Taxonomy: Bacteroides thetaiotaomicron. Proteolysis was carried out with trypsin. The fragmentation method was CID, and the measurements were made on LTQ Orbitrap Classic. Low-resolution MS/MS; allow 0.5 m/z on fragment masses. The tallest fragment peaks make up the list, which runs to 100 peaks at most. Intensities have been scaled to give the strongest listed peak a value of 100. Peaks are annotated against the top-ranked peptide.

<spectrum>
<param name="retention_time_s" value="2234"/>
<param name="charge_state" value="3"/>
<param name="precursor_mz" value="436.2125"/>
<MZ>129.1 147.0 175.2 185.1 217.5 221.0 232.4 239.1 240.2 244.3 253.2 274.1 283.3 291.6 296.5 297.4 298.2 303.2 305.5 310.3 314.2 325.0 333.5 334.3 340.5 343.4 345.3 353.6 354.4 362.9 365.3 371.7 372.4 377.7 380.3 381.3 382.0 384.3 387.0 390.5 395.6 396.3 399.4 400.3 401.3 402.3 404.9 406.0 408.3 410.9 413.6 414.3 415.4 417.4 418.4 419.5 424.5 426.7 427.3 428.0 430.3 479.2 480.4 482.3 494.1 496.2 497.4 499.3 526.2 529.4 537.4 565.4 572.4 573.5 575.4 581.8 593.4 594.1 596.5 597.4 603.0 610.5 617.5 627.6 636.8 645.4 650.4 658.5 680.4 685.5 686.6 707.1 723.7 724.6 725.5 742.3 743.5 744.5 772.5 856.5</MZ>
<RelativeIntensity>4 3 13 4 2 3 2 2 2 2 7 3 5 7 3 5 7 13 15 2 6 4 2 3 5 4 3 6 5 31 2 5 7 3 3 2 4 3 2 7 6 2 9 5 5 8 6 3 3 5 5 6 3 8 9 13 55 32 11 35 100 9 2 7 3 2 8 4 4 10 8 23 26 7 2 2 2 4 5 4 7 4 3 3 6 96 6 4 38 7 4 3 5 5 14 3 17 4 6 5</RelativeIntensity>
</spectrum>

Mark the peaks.
y1 (175.2); y2 (303.2); y4 (565.4); y5 (680.4); b4 (499.3); b5 (627.6); b5-H2O²⁺ (305.5); b6-NH3 (725.5); b6-H2O²⁺ (362.9); p-H2O³⁺ (430.3)

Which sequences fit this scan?
* QKELQDMMQR - 99%

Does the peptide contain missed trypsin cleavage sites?
Number missed: 1, directly after K2.